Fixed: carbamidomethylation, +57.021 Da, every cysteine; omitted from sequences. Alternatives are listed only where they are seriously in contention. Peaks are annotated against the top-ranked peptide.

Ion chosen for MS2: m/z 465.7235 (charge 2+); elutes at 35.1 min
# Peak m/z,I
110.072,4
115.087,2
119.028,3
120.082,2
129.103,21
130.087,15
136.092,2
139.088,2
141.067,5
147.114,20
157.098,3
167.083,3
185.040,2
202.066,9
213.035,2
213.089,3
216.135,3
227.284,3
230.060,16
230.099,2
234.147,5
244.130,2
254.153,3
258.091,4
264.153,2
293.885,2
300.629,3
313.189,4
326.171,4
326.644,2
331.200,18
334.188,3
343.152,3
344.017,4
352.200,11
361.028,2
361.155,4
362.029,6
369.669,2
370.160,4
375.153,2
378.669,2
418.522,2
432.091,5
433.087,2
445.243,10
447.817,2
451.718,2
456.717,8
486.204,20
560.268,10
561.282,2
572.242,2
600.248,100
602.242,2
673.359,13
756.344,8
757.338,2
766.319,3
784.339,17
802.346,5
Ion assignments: nothing assigned
Peptide candidates: unidentified
Observed mass: 929.432 Da

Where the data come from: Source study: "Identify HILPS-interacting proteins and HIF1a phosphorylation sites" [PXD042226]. Species sampled: Homo sapiens. Recorded for this sample: material: RNA pull-down eluate; treatment: bait: biotinylated antisense HILPS RNA (control). Proteolysis was carried out with trypsin. Fragmentation was carried out by HCD, with Q Exactive as the instrument.